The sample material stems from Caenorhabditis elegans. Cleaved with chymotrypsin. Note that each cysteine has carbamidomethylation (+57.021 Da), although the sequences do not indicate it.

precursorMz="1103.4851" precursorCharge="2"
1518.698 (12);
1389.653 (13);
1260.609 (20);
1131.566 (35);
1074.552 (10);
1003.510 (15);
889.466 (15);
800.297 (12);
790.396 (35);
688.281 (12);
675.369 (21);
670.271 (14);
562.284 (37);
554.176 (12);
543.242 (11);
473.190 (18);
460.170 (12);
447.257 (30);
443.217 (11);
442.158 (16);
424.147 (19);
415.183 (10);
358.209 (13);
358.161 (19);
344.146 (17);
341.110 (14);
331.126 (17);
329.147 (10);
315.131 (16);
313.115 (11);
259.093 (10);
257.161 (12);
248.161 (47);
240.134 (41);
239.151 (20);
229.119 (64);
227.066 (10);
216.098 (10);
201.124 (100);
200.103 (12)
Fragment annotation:
m/z 200.103: int. AQ
m/z 201.124: a2
m/z 216.098: int. NT
m/z 229.119: b2
m/z 248.161: y2
m/z 257.161: int. QK
m/z 259.093: int. EE
m/z 313.115: int. DNT-H2O
m/z 315.131: int. DAQ
m/z 329.147: int. NVD
m/z 331.126: int. DNT
m/z 344.146: int. DLD
m/z 358.161: b3
m/z 358.209: y3-H2O
m/z 415.183: int. DLDA
m/z 443.217: int. VDLD
m/z 447.257: y4
m/z 460.170: int. EDNT
m/z 473.190: b4
m/z 562.284: y5
m/z 670.271: b6-H2O
m/z 675.369: y6
m/z 688.281: b6
m/z 790.396: y7
m/z 800.297: b7-NH3
m/z 889.466: y8
m/z 1003.510: y9
m/z 1074.552: y10
m/z 1131.566: y11
m/z 1260.609: y12
m/z 1389.653: y13
m/z 1518.698: y14
Potential peptides:
- DLEDNTEEEGANVDLDAQKT	high, 99%
Molecular formula: C88H140N24O42
Bonds covered: 15 of 19
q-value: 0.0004
Source protein: 26S protease regulatory subunit 6A (rpt-5, O76371)
Residues whose order the peaks leave open: D1-L2, N5-T6, A17-Q18, K19-T20